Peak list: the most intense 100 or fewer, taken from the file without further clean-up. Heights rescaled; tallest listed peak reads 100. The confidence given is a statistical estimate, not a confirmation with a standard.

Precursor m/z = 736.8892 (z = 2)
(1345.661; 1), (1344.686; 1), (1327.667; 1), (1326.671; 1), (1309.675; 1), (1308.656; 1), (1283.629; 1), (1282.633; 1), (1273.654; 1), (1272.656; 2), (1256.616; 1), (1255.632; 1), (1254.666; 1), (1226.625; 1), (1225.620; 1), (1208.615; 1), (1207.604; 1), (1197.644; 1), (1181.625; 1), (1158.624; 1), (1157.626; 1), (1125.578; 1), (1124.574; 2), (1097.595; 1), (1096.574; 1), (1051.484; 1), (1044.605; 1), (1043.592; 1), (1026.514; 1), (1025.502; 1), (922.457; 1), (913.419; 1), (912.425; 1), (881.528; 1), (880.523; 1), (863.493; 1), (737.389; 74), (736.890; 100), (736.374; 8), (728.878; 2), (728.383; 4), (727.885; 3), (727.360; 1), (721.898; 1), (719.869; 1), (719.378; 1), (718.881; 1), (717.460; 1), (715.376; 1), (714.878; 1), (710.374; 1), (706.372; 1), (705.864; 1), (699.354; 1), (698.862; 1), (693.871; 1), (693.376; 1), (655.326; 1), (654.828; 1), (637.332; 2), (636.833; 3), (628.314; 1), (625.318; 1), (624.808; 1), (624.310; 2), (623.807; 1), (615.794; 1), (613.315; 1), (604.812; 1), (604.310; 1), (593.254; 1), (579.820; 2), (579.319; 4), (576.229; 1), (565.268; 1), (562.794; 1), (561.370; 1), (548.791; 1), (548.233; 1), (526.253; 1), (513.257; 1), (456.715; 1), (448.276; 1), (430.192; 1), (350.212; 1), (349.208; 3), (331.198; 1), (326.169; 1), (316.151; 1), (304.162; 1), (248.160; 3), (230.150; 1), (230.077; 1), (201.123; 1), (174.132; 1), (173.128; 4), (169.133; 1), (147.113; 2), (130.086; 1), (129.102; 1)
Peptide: SIDNYYRLVTTK
Estimated confidence: 0.99
Competing matches: none
Molecular formula: C66H105N17O21
Calculated mass: 1471.7671 Da
Precursor error: -2.2 ppm
Bonds covered: 11 of 11
Neutral mass: 1471.764 Da
Peak labels: precursor^2+ at 736.890; precursor^2+ 13C at 737.389; precursor-NH3^2+ at 728.383; y9^2+ at 579.319; a2 at 173.128; y3 at 349.208; precursor-H2O^2+ at 727.885; y10^2+ at 636.833; y2 at 248.160; b9 at 1124.574; y9^2+ 13C at 579.820; y1 at 147.113; y10 at 1272.656; y10^2+ 13C at 637.332; precursor-NH3^2+ 13C at 728.878; b2 at 201.123; b10 at 1225.620; y7 at 880.523; b9 13C at 1125.578; y1-H2O at 129.102; b11 at 1326.671; y10 13C at 1273.654; b8 at 1025.502; b10 13C at 1226.625; y6 at 717.460; b3 at 316.151; b11 13C at 1327.667; y9 at 1157.626; y1-NH3 at 130.086; y2-H2O at 230.150; y4 at 448.276; b7 at 912.425; y8 at 1043.592; a9 at 1096.574; y11^2+ at 693.376; b5 at 593.254; b11-H2O^2+ at 654.828; y7 13C at 881.528; y10-NH3 at 1255.632; b4 at 430.192; y3 13C at 350.212; b8^2+ at 513.257; b8 13C at 1026.514; y11^2+ 13C at 693.871; b10-H2O^2+ at 604.310; b7^2+ at 456.715; b10^2+ at 613.315; b10-H2O at 1207.604; y9 13C at 1158.624; y3-H2O at 331.198; b11-H2O^2+ 13C at 655.326; y10-NH3^2+ at 628.314; b10-H2O^2+ 13C at 604.812; b10-H2O 13C at 1208.615; b11-H2O at 1308.656; b5-NH3 at 576.229; a2 13C at 174.132; y7-NH3 at 863.493; b9^2+ at 562.794; int. DN at 230.077

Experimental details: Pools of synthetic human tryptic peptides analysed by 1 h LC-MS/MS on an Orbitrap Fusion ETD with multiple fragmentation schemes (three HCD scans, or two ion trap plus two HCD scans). Recorded for this sample: run type: standard. Peptides were fragmented with HCD. Source: synthetic peptides.